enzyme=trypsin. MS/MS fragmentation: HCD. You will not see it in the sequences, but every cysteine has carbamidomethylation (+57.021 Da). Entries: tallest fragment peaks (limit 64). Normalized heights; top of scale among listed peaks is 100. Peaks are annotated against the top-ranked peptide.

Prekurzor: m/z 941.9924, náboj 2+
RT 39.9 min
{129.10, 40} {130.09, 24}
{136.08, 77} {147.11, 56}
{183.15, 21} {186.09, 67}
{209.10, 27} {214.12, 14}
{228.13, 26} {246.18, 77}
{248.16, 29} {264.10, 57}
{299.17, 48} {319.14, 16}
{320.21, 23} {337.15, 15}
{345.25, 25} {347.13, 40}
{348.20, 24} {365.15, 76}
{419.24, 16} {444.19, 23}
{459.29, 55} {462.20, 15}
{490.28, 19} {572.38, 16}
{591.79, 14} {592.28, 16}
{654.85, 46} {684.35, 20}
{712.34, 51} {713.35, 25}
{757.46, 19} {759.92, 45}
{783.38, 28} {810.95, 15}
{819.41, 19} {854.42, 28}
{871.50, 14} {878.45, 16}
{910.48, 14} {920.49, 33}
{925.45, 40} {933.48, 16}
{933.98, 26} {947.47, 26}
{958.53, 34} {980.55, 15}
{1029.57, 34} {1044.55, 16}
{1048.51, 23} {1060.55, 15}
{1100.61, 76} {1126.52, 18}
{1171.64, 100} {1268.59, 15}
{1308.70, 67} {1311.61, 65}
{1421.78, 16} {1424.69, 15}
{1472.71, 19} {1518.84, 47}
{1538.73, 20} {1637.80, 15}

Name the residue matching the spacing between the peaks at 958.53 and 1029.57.
Peak-to-peak difference 71.04; matches alanine (A), residue mass 71.04.

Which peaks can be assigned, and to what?
  1171.64 y12
  246.18 y2
  136.08 immonium Y
  365.15 b3
  1100.61 y11
  186.09 internal-GQ
  1308.70 y13
  1311.61 b13
  264.10 b2
  147.11 y1
  459.29 y4
  712.34 b6
  299.17 internal-GQI
  1518.84 y15
  654.85 y13++
  759.92 y15++
  925.45 b9
  347.13 b3-H2O
  129.10 y1-H2O
  958.53 y9
  1029.57 y10
  783.38 b7
  854.42 b8
  209.10 internal-HA
  228.13 internal-IN
  933.98 precursor-NH3++ iso1
  345.25 y3
  348.20 internal-PLH
  130.09 y1-NH3
  444.19 b4-H2O
  1538.73 b15
  684.35 a6
  490.28 internal-PLHAA
  757.46 y7
  819.41 b16++
  1126.52 b11
  419.24 internal-PLHA
  933.48 precursor-NH3++
  572.38 y5
  1421.78 y14
  592.28 b12++
  1637.80 b16
  337.15 a3
  462.20 b4
  1424.69 b14
  871.50 y8
  214.12 internal-NV

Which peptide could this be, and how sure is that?
[Carbamyl]-GYTPLHAAASNGQINVVK
Est. probability: 99%
Alternative assignments: none in contention

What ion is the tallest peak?
The signal at m/z 1171.64 is annotated y12: the last 12 residues (AAASNGQINVVK), charge 1+.

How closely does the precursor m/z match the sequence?
The computed m/z is 941.9921; the error is therefore +0.3 ppm.